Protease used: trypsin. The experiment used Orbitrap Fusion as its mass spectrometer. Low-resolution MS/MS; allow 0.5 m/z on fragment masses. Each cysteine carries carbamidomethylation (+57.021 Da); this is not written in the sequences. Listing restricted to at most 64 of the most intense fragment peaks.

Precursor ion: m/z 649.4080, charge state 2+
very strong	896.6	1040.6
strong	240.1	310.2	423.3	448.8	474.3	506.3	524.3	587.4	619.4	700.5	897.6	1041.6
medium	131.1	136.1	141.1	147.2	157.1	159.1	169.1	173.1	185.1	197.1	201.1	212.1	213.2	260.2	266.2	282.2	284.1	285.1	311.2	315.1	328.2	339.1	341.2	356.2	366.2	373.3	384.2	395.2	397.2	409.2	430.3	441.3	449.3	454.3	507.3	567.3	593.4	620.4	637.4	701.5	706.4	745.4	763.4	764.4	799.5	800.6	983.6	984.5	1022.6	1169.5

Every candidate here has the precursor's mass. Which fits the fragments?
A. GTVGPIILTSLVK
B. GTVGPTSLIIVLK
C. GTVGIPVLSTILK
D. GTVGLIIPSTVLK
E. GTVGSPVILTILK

E = GTVGSPVILTILK.

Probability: 99%
Fragment annotation: a2 (131.1), b2-H2O (141.1), y1 (147.2), b2 (159.1), b3-H2O (240.1), y2 (260.2), b4 (315.1), y3 (373.3), b5-H2O (384.2), y8++ (448.8), y4 (474.3), y5 (587.4), y6 (700.5), y6 M+1 (701.5), y7 (799.5), y7 M+1 (800.6), y8 (896.6), y8 M+1 (897.6), y9 (983.6), y9 M+1 (984.5), y10-H2O (1022.6), y10 (1040.6), y10 M+1 (1041.6)